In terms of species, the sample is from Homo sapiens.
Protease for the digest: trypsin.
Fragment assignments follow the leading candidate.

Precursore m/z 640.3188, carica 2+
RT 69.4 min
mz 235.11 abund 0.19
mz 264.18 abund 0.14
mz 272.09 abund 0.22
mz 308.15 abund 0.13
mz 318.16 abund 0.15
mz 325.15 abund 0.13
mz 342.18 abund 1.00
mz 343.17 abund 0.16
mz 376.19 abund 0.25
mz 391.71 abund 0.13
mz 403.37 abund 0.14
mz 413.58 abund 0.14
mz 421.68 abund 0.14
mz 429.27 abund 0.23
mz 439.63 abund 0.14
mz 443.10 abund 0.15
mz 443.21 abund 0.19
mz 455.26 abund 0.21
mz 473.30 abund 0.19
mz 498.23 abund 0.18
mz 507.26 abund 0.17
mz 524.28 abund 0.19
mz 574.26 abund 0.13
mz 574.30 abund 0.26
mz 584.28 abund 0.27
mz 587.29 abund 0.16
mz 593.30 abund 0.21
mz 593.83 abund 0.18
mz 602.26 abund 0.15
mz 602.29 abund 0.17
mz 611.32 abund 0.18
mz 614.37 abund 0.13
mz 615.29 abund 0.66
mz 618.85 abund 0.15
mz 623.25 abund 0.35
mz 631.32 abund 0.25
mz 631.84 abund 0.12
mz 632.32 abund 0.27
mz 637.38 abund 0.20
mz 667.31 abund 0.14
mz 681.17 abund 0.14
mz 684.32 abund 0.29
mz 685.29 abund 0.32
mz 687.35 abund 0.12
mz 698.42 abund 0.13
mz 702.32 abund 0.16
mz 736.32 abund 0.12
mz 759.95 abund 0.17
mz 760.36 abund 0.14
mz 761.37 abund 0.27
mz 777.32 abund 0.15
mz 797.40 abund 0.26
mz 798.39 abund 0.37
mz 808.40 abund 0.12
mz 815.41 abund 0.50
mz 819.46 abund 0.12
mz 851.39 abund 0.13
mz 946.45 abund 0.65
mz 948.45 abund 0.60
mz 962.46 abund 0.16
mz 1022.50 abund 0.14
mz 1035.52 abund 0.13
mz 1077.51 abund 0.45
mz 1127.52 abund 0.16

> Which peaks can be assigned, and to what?
342.18	b3+
615.29	b5+
815.41	b7+
1077.51	b9+
798.39	b7-NH3+
685.29	b6-NH3+
684.32	b6-H2O+
797.40	b7-H2O+
631.32	parent-H2O++
376.19	int. IFD
455.26	b4+
702.32	b6+
962.46	b8+
318.16	y3+
325.15	b3-NH3+

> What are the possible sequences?
  NVQIC(cam)SIFDIA (99%)

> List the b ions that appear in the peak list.
b3, b4, b5, b6, b7, b8 and b9.